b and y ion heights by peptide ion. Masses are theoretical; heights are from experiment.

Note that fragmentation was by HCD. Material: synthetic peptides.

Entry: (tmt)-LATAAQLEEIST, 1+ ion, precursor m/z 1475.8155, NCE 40
pic 343.2543 / 94 = b1+
pic 414.2914 / 92 = b2+
pic 515.3391 / 100 = b3+
pic 586.3762 / 84 = b4+
pic 657.4133 / 59 = b5+
pic 785.4719 / 41 = b6+
pic 898.5559 / 9 = b7+
pic 1027.5985 / 6 = b8+
pic 1156.6411 / 2 = b9+

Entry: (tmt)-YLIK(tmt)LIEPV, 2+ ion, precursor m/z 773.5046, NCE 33
pic 118.0863 / 1 = y1+
pic 215.1390 / 12 = y2+
pic 393.2336 / 5 = b1+
pic 488.8334 / 8 = b4++
pic 506.3176 / 5 = b2+
pic 545.3754 / 20 = b5++
pic 601.9175 / 34 = b6++
pic 619.4017 / 4 = b3+
pic 666.4388 / 100 = b7++
pic 714.9651 / 6 = b8++
pic 927.6076 / 3 = y6+
pic 976.6595 / 2 = b4+
pic 1040.6917 / 2 = y7+
pic 1089.7437 / 2 = b5+
pic 1153.7758 / 2 = y8+
pic 1202.8276 / 3 = b6+
pic 1331.8702 / 4 = b7+

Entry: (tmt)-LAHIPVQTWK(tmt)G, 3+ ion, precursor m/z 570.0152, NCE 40
pic 276.1788 / 21 = b3++
pic 332.7208 / 8 = b4++
pic 343.2543 / 18 = b1+
pic 381.2472 / 3 = b5++
pic 414.2914 / 65 = b2+
pic 430.7814 / 1 = b6++
pic 433.2972 / 29 = y2+
pic 551.3503 / 100 = b3+
pic 619.3765 / 25 = y3+
pic 664.4344 / 23 = b4+
pic 720.4242 / 28 = y4+
pic 848.4828 / 18 = y5+
pic 947.5512 / 6 = y6+
pic 1044.6040 / 6 = y7+

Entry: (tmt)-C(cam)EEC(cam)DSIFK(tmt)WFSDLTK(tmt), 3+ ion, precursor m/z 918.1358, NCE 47
pic 376.2757 / 100 = y1+
pic 390.2009 / 67 = b1+
pic 477.3234 / 45 = y2+
pic 519.2435 / 48 = b2+
pic 590.4075 / 51 = y3+
pic 648.2861 / 46 = b3+
pic 705.4344 / 14 = y4+
pic 792.4664 / 20 = y5+
pic 808.3167 / 12 = b4+
pic 814.3967 / 5 = b9++
pic 923.3436 / 94 = b5+
pic 939.5349 / 16 = y6+
pic 1010.3757 / 50 = b6+
pic 1123.4597 / 17 = b7+
pic 1125.6141 / 13 = y7+
pic 1270.5282 / 8 = b8+

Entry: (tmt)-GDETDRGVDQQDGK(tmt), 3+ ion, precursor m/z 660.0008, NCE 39
pic 287.1917 / 2 = b1+
pic 376.2757 / 10 = y1+
pic 402.2186 / 19 = b2+
pic 433.2972 / 56 = y2+
pic 452.2221 / 10 = b6++
pic 480.7328 / 4 = b7++
pic 530.2670 / 2 = b8++
pic 531.2612 / 10 = b3+
pic 548.3242 / 19 = y3+
pic 587.7805 / 100 = b9++
pic 616.3333 / 37 = y9++
pic 651.8098 / 4 = b10++
pic 676.3827 / 11 = y4+
pic 715.8391 / 3 = b11++
pic 724.3705 / 9 = y11++
pic 747.3358 / 21 = b5+
pic 773.3525 / 44 = b12++
pic 788.8918 / 12 = y12++
pic 801.8633 / 2 = b13++
pic 804.4413 / 32 = y5+
pic 846.4053 / 2 = y13++
pic 903.4370 / 11 = b6+
pic 919.4683 / 4 = y6+
pic 1075.5581 / 4 = y8+
pic 1174.5537 / 4 = b9+

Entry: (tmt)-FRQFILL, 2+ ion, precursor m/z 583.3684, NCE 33
pic 132.1019 / 5 = y1+
pic 245.1860 / 25 = y2+
pic 377.2386 / 2 = b1+
pic 404.7370 / 25 = b4++
pic 461.2790 / 70 = b5++
pic 517.8210 / 100 = b6++
pic 533.3397 / 5 = b2+
pic 789.4981 / 2 = y6+
pic 808.4667 / 5 = b4+
pic 921.5508 / 16 = b5+
pic 1034.6349 / 3 = b6+

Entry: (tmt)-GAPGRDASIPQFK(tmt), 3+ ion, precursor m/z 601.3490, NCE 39
pic 120.0811 / 6 = imm(F)
pic 287.1917 / 13 = b1+
pic 326.2050 / 2 = y3++
pic 334.7057 / 12 = b5++
pic 358.2288 / 45 = b2+
pic 374.7314 / 31 = y4++
pic 376.2757 / 43 = y1+
pic 392.2192 / 34 = b6++
pic 427.7377 / 7 = b7++
pic 431.2734 / 1 = y5++
pic 455.2816 / 1 = b3+
pic 471.2538 / 43 = b8++
pic 512.3030 / 9 = b4+
pic 523.3442 / 57 = y2+
pic 527.7958 / 20 = b9++
pic 576.3221 / 9 = b10++
pic 640.3514 / 23 = b11++
pic 651.4027 / 26 = y3+
pic 668.4041 / 1 = b5+
pic 674.3828 / 1 = y10++
pic 713.8857 / 6 = b12++
pic 722.9091 / 21 = y11++
pic 748.4555 / 100 = y4+
pic 758.4277 / 5 = y12++
pic 783.4311 / 5 = b6+
pic 861.5396 / 4 = y5+
pic 941.5002 / 7 = b8+
pic 948.5716 / 2 = y6+
pic 1019.6087 / 4 = y7+
pic 1054.5842 / 9 = b9+
pic 1134.6356 / 2 = y8+
pic 1279.6956 / 1 = b11+

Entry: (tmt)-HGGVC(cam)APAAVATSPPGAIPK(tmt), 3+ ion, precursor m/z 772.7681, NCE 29
pic 367.2291 / 2 = b1+
pic 370.6892 / 5 = b5++
pic 376.2757 / 11 = y1+
pic 406.2078 / 16 = b6++
pic 406.2656 / 7 = y6++
pic 454.7341 / 6 = b7++
pic 454.7920 / 100 = y7++
pic 473.3285 / 71 = y2+
pic 481.2720 / 2 = b3+
pic 490.2527 / 48 = b8++
pic 498.3080 / 1 = y8++
pic 525.7712 / 63 = b9++
pic 575.3055 / 18 = b10++
pic 580.3405 / 5 = b4+
pic 586.4125 / 8 = y3+
pic 610.8240 / 7 = b11++
pic 657.4497 / 3 = y4+
pic 714.4711 / 8 = y5+
pic 740.3711 / 9 = b5+
pic 811.5239 / 18 = y6+
pic 908.5767 / 54 = y7+
pic 979.4981 / 7 = b8+
pic 995.6087 / 5 = y8+
pic 1050.5352 / 14 = b9+
pic 1096.6564 / 5 = y9+
pic 1149.6036 / 12 = b10+
pic 1167.6935 / 3 = y10+
pic 1220.6407 / 9 = b11+
pic 1321.6885 / 4 = b12+
pic 1408.7205 / 9 = b13+